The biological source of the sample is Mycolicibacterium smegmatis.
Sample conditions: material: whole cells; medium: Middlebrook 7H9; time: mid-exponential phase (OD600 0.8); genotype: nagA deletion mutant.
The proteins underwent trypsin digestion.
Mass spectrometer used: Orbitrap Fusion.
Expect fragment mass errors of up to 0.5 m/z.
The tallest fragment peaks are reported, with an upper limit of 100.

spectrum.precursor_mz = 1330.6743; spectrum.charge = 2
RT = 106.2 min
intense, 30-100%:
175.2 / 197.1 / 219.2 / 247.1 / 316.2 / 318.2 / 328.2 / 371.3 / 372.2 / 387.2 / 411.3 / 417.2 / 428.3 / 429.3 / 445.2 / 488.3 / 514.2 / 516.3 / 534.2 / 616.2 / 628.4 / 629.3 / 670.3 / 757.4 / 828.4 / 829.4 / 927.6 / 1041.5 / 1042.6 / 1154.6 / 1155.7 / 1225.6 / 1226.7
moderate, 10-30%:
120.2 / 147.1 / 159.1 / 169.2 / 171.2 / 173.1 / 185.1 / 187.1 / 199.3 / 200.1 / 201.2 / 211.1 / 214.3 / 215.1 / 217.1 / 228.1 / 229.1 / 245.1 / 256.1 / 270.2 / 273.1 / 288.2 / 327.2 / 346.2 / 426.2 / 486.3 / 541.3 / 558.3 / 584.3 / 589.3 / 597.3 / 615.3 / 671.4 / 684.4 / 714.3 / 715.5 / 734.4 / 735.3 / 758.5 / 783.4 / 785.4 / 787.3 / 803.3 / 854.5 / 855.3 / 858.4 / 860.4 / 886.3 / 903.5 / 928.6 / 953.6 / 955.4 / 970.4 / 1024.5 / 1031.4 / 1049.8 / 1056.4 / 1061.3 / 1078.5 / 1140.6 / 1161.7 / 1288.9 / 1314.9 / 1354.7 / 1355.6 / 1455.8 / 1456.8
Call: FVATDVTDEAGVTEALNVAESLGPVR [99%]
Chemical formula: C115H186N30O42
Error: -0.0 ppm
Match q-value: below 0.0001
From protein: Short-chain dehydrogenase/reductase SDR (MSMEI_5049, I7FRR6)
Precursor neutral mass: 2659.334 Da
Residues whose order the peaks leave open: F1-V2, T4-D5, V6-T7, D8-V12, P24-V25
Peak identities:
- y4, 428.3
- a2, 219.2
- b2, 247.1
- y8, 828.4
- b5, 534.2
- y1, 175.2
- y3, 371.3
- y6, 628.4
- y10, 1041.5
- y11, 1154.6
- y12, 1225.6
- b5-H2O, 516.3
- y12+i, 1226.7
- y8+i, 829.4
- y9, 927.6
- y7, 757.4
- y4+i, 429.3
- b3, 318.2
- y11+i, 1155.7
- y13, 1354.7
- b6-H2O, 615.3
- y5, 541.3
- y14, 1455.8
- y7+i, 758.5
- y13+i, 1355.6
- b2-H2O, 229.1
- b7, 734.4
- y9+i, 928.6
- a11, 1078.5
- b10-H2O, 1031.4